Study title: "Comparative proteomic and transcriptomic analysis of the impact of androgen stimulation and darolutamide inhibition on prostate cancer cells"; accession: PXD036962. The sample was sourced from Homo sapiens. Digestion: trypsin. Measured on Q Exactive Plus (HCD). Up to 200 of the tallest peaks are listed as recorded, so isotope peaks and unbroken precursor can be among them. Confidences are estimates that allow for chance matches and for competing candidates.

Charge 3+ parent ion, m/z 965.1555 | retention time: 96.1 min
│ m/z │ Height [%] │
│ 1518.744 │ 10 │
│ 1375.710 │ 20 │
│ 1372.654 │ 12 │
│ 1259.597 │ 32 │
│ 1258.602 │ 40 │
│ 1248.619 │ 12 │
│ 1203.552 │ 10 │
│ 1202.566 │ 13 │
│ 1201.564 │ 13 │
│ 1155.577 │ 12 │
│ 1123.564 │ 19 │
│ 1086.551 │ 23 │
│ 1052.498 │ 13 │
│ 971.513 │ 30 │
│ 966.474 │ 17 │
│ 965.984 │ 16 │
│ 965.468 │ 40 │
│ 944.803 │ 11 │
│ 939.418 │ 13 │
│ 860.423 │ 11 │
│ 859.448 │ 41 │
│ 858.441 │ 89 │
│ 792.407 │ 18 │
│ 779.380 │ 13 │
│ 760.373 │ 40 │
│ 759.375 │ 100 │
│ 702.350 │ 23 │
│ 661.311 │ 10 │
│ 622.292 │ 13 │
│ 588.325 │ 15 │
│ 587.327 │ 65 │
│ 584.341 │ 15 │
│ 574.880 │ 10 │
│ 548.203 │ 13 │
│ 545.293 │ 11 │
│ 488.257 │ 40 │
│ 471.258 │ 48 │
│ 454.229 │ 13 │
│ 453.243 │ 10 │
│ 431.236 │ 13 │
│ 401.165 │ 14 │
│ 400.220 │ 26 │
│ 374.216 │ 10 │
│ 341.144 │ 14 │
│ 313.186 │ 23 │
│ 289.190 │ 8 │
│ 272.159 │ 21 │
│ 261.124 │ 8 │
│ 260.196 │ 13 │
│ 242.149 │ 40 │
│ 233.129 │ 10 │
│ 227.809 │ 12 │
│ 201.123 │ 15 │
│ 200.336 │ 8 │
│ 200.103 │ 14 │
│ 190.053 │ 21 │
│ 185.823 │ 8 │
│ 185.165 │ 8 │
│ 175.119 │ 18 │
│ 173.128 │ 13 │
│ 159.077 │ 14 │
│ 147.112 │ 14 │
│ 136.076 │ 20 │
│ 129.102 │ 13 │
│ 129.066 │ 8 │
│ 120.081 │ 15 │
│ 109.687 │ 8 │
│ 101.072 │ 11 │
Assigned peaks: 175.119 = y1; 374.216 = y3; 431.236 = y4; 488.257 = y5; 587.327 = y6; 702.350 = y7; 759.375 = y8; 858.441 = y9; 971.513 = y10; 1086.551 = y11; 1201.564 = y12; 1258.602 = y13; 1518.744 = y15; 1155.577 = y23(2+); 159.077 = b2; 272.159 = b3; 400.220 = b4; 471.258 = b5; 584.341 = b6; 1375.710 = b14; 1123.564 = y23-64(2+); 453.243 = b5-18; 454.229 = b5-17; 129.066 = internal GA; 200.103 = internal QA; 242.149 = internal LQ; 313.186 = internal ALQ; 401.165 = internal IGDD; 101.072 = Q immonium; 588.325 = y6 isotope; 760.373 = y8 isotope; 859.448 = y9 isotope; 1202.566 = y12 isotope; 1259.597 = y13 isotope
Leading candidate: SALQAIGVEAHQAVM[Oxidation]IGDDIVGDVGGAQR (99%)
Elemental formula: C121H201N37O43S
Error: +1.6 ppm
Explained intensity: 67%
Backbone bonds with an ion: 18 of 28
Taxon: Homo sapiens
Neutral mass: 2892.445 Da